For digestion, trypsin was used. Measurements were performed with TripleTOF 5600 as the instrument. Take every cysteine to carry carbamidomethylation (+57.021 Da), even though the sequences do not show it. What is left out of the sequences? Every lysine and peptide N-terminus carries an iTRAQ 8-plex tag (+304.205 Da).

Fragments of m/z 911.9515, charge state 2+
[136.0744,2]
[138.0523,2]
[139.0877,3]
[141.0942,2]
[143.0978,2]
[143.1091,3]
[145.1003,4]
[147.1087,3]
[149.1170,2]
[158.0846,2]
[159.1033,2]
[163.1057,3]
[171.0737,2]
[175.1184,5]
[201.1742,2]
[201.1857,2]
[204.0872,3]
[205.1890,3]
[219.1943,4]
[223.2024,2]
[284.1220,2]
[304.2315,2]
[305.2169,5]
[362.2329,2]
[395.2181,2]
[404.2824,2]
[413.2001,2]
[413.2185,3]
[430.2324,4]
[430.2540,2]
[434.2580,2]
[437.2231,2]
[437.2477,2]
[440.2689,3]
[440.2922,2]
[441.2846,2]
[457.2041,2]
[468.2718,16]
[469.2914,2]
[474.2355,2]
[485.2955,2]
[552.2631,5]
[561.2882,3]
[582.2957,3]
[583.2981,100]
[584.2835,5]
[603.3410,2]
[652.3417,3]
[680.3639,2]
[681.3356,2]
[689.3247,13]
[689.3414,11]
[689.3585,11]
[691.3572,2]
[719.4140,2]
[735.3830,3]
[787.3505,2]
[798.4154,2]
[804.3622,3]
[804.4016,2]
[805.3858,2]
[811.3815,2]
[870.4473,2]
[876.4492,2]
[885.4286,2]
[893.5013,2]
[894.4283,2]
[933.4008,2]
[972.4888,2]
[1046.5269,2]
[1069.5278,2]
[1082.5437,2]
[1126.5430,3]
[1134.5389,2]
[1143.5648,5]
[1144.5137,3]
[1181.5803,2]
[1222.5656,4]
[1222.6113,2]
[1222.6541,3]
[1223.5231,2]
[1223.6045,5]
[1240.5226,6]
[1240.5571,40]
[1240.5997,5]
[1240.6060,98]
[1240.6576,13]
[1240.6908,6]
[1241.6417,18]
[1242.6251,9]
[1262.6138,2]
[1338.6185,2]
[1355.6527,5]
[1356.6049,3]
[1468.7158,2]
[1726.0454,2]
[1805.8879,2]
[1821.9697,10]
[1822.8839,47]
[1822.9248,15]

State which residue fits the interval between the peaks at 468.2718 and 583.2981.
The interval measures 115.0263 and matches aspartate (D), residue mass 115.0269.

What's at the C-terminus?
Arginine (R)

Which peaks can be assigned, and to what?
583.2981 b2, 1822.8839 parent, 468.2718 b1, 689.3414 y7, 175.1184 y1, 1143.5648 y11, 1240.5997 y12, 1355.6527 y13, 552.2631 int. PPLED, 430.2324 y4, 804.3622 y8, 561.2882 y5, 413.2185 y4-NH3, 1262.6138 b9, 933.4008 y9, 680.3639 b3, 1222.6113 y12-H2O, 787.3505 y8-NH3, 1338.6185 y13-NH3, 136.0744 imm. Y

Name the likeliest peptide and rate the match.
  YDPPLEDGAMPSAR | 0.99

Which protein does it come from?
F-actin-capping protein subunit beta (CAPZB, A0ABI7ZEQ1), residues 108 to 121.

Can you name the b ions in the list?
b1, b2, b3 and b9.